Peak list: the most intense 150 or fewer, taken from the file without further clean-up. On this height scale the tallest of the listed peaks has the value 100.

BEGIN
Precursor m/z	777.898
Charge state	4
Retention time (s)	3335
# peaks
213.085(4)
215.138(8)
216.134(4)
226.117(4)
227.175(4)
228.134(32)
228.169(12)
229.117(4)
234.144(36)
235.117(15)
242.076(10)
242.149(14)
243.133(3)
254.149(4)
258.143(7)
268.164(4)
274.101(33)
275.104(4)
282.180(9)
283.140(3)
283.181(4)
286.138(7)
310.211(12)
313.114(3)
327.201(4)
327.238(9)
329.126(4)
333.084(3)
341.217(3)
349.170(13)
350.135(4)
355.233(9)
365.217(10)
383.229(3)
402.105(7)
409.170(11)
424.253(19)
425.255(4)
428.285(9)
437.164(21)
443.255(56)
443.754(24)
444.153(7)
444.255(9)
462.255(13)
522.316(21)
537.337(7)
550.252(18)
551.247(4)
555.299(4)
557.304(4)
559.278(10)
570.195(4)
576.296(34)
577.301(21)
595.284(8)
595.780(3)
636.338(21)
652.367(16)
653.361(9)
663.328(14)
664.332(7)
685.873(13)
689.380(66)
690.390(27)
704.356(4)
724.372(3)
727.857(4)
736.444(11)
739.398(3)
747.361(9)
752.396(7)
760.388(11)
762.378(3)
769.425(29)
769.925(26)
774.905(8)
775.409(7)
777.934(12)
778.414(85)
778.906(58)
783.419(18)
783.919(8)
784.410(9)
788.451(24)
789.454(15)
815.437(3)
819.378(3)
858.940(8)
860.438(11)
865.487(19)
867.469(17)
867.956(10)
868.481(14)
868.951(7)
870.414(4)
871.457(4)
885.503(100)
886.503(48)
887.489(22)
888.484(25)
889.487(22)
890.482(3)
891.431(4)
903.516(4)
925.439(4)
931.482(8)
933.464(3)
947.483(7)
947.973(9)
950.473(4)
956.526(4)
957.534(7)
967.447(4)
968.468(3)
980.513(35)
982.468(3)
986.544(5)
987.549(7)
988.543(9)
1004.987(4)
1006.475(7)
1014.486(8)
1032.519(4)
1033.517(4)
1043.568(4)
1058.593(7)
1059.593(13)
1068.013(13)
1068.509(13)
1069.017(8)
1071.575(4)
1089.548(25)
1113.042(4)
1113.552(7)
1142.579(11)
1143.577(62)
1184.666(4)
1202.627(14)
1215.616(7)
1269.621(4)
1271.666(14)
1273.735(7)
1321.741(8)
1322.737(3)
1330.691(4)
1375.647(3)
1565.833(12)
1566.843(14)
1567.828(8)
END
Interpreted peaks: 216.13 (y2-H2O), 227.18 (int(LL)), 228.13 (int(LN)), 229.12 (int(LD)), 234.14 (y2), 268.16 (int(APV)), 274.10 (b3), 275.10 (b3 isotope), 283.14 (int(NPA)), 310.21 (int(PVL)), 327.20 (int(VLN)), 329.13 (int(PAC[Carbamidomethyl])), 333.08 (int(C[Carbamidomethyl]N[Deamidated]G)), 341.22 (int(INL)), 349.17 (y3), 350.14 (int(DAY)), 409.17 (a4), 424.25 (int(PVLN)), 425.26 (int(PVLN) isotope), 437.16 (b4), 443.26 (y8++), 443.75 (y8++ isotope), 444.15 (int(PAC[Carbamidomethyl]N[Deamidated])), 444.26 (y8++ 2nd isotope), 462.26 (y4), 537.34 (int(PVINL)), 550.25 (b5), 559.28 (y5-NH3), 576.30 (y5), 577.30 (y5 isotope), 652.37 (int(PVINLD)), 663.33 (b6), 664.33 (b6 isotope), 689.38 (y6), 690.39 (y6 isotope), 774.91 (b14-NH3++), 775.41 (b14-NH3++ isotope), 783.42 (b14++), 783.92 (b14++ isotope), 788.45 (y7), 789.45 (y7 isotope), 858.94 (b16-NH3++), 867.47 (b16++), 885.50 (y8), 886.50 (y8 isotope), 947.48 (b17++), 956.53 (y9), 1004.99 (b18++), 1014.49 (b9), 1033.52 (b19++), 1043.57 (y10), 1068.01 (b20-H2O++), 1068.51 (b20-H2O++ isotope), 1069.02 (b20-H2O++ 2nd isotope), 1142.58 (b10), 1215.62 (y12), 1271.67 (y24-NH3++), 1375.65 (y13), 1565.83 (b14), 1566.84 (b14 isotope)
Proposed sequence: SDAYLLVDHKPVLNPAC[Carbamidomethyl]N[Deamidated]GSAPVINLDSK - 98%
Calculated monoisotopic mass: 3107.5598 Da
Explained intensity: 49%
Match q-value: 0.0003
Organism: Phaeodactylum tricornutum

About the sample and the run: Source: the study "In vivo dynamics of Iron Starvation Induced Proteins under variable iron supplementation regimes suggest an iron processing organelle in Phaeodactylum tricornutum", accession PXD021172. The sample derives from Phaeodactylum tricornutum. Digestion protease: trypsin. Mass spectrometer used: Q Exactive Plus.